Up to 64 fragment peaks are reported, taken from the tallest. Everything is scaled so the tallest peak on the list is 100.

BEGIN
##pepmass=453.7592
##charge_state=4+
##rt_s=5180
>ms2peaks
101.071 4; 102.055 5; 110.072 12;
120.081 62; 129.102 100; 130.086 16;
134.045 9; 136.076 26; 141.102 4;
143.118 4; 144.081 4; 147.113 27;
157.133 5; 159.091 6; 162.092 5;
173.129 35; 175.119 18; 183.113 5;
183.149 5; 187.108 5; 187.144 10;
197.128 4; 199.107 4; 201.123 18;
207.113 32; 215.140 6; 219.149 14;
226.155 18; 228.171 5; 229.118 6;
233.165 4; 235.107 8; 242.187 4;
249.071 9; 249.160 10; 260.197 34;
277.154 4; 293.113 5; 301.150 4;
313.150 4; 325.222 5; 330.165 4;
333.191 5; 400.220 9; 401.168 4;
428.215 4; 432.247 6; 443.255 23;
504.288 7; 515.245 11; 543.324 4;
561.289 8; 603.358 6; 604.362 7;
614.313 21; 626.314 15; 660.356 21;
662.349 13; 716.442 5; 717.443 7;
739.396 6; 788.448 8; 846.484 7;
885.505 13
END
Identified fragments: 147.113 is y1 | 260.197 is y2 | 432.247 is y4 | 561.289 is y5 | 660.356 is y6 | 788.448 is y7 | 885.505 is y8 | 443.255 is y8(2+) | 228.171 is b2 | 400.220 is b4 | 614.313 is b6 | 129.102 is y1-H2O | 130.086 is y1-NH3 | 242.187 is y2-H2O | 301.150 is int KGD | 325.222 is int PKV | 401.168 is int VEGD | 626.314 is int PKVEGD | 102.055 is immonium E
Candidates:
- VKGDVDISLPKVEGDLK	tentative, 55%
- VKGDVDVTLPKVEGDLK	tentative, 45%
Different peptides fit this precursor.

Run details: Taxonomy: Homo sapiens. Recorded for this sample: material: peripheral blood mononuclear cells; treatment: inflammatory stimulation; extract: nuclear proteins; method: Q Exactive LC-MS/MS. Protease: trypsin. Fragment ions were generated by HCD.